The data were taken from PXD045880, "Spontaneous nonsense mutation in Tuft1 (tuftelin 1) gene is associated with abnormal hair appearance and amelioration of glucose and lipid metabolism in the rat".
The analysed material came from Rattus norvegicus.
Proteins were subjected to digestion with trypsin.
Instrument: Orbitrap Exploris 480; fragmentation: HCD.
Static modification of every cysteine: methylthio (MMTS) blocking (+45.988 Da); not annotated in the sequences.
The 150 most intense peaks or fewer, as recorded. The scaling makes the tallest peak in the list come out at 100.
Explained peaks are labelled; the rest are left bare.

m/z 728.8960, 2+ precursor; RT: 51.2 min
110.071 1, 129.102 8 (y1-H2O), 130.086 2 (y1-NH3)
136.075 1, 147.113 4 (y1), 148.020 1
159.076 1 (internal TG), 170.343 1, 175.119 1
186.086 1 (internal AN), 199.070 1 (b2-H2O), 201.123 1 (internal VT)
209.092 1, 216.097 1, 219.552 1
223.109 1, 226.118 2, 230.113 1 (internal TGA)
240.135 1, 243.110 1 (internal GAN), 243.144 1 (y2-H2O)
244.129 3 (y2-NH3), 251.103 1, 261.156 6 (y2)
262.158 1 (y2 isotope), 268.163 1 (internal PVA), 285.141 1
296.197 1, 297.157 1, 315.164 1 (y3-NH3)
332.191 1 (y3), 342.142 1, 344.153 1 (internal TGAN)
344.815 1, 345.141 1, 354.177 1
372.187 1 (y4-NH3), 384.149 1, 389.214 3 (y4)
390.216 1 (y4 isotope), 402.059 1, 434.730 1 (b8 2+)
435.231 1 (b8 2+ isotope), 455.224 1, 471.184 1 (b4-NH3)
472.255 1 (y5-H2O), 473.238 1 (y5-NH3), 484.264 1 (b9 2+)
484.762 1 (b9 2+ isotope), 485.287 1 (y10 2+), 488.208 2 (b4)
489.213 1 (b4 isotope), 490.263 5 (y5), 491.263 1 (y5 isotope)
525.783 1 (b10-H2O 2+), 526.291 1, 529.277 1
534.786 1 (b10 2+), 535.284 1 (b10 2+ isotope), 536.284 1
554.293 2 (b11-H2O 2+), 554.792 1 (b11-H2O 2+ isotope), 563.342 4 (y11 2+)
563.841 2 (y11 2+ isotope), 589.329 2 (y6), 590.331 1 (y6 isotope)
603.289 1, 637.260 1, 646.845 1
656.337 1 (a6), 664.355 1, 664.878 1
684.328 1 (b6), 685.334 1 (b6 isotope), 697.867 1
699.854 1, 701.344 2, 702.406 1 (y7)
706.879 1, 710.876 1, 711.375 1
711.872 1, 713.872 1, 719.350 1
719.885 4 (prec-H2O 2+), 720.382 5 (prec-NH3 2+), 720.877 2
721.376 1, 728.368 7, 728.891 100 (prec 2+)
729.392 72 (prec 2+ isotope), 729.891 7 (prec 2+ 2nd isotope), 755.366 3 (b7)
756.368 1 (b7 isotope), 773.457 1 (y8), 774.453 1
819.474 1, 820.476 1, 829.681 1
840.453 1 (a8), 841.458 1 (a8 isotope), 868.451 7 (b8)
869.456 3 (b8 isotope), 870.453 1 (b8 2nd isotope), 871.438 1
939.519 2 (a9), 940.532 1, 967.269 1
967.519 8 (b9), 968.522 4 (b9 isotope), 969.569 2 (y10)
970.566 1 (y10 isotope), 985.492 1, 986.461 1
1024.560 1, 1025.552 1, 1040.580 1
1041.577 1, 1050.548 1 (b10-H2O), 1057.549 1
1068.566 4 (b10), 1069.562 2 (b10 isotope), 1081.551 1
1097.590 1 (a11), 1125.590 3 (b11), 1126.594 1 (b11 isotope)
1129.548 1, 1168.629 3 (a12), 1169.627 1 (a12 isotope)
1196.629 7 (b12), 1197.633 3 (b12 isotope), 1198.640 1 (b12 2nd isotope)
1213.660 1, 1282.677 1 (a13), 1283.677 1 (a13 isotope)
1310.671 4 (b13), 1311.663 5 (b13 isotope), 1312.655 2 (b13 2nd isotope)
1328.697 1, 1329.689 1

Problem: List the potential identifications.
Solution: [Acetyl]-SSDRPVALVTGANK [99%]

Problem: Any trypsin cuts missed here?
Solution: Missed cleavages: none.

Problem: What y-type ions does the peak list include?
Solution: y1, y2, y3, y4, y5, y6, y7, y8, y10 and y11.

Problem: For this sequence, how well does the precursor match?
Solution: By calculation the m/z is 728.8914, which means an error of +6.4 ppm.

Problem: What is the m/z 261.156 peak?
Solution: Ion y2 is the peak at m/z 261.156: the last 2 residues (NK), charge 1+.